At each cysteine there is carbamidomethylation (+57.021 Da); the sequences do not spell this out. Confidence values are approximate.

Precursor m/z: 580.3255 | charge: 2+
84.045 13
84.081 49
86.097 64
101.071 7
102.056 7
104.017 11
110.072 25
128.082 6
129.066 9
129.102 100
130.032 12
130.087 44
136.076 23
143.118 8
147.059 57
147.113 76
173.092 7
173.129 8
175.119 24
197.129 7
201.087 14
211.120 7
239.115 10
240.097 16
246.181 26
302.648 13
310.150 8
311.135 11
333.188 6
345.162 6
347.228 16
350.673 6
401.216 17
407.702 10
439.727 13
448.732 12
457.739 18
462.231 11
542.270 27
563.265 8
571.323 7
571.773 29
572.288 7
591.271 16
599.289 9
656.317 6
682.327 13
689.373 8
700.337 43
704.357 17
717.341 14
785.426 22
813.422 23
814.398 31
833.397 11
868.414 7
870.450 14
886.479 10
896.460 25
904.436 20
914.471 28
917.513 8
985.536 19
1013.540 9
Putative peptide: RVGNDGTITVK
Confidence: almost certain
Could also be: none found
Share of listed intensity explained: 54%
Bond coverage: 6 of 10
Protein: Heat shock protein 60 (EmuJ_001190900, A0A068XUP7)
Species: Echinococcus multilocularis
Order not shown by the fragments: R1-D5
Fragment ions: 84.081 imm. K-NH3 | 86.097 imm. L/I | 129.102 y1-H2O | 130.087 y1-NH3 | 147.113 y1 | 246.181 y2 | 347.228 y3 | 350.673 b7++ | 448.732 b9-H2O++ | 457.739 b9++ | 542.270 b5 | 571.323 prec-H2O++ | 599.289 b6 | 682.327 b7-H2O | 700.337 b7 | 785.426 a8 | 813.422 b8 | 886.479 a9 | 896.460 b9-H2O | 914.471 b9 | 985.536 y10-H2O | 1013.540 b10

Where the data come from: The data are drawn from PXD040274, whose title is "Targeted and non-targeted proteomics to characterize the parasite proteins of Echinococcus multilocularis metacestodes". Species of origin: Echinococcus multilocularis. Sample details: material: metacestode vesicle tissue; method: nanoLC C18, Q Exactive, data-dependent label-free. Digestion protease: trypsin. MS2 fragmentation method: HCD.